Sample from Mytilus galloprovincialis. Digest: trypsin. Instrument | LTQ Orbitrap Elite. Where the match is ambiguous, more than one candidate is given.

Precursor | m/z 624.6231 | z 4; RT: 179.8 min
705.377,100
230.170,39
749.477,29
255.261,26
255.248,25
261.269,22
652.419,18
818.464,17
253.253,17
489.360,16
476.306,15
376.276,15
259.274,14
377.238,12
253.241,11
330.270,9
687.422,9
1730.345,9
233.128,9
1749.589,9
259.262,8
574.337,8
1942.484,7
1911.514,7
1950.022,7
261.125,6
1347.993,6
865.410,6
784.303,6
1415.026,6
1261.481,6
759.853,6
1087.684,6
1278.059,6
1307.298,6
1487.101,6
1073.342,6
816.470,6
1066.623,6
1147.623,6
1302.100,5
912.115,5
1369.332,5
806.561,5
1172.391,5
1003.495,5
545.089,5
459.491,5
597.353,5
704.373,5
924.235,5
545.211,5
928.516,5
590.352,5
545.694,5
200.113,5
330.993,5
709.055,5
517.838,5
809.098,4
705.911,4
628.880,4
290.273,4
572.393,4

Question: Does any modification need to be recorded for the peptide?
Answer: Yes. Modification entry: a TMT 6/10/11-plex tag on the N-terminus, a TMT 6/10/11-plex tag on K9 and a TMT 6/10/11-plex tag on K15.

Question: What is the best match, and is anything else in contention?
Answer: [+229.1629]-FVNDLLTDK[+229.1629]LEPYLK[+229.1629] [near certain, 99%]

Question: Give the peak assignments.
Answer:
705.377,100 b4
230.170,39 tag ion
749.477,29 y4
255.261,26 unknown
255.248,25 unknown
261.269,22 unknown
652.419,18 y3
818.464,17 b5
253.253,17 unknown
489.360,16 y2
476.306,15 b2
376.276,15 y1
259.274,14 unknown
377.238,12 b1
253.241,11 unknown
330.270,9 unknown
687.422,9 internal LTDK[+229.1629]
1730.345,9 unknown
233.128,9 unknown
1749.589,9 unknown
259.262,8 unknown
574.337,8 internal TDK[+229.1629]
1942.484,7 unknown
1911.514,7 unknown
1950.022,7 unknown
261.125,6 unknown
1347.993,6 unknown
865.410,6 unknown
784.303,6 unknown
1415.026,6 unknown
1261.481,6 unknown
759.853,6 unknown
1087.684,6 unknown
1278.059,6 unknown
1307.298,6 unknown
1487.101,6 unknown
1073.342,6 unknown
816.470,6 unknown
1066.623,6 unknown
1147.623,6 b8
1302.100,5 unknown
912.115,5 unknown
1369.332,5 unknown
806.561,5 unknown
1172.391,5 unknown
1003.495,5 unknown
545.089,5 unknown
459.491,5 unknown
597.353,5 unknown
704.373,5 unknown
924.235,5 unknown
545.211,5 unknown
928.516,5 unknown
590.352,5 b3
545.694,5 unknown
200.113,5 unknown
330.993,5 unknown
709.055,5 unknown
517.838,5 unknown
809.098,4 unknown
705.911,4 unknown
628.880,4 unknown
290.273,4 unknown
572.393,4 unknown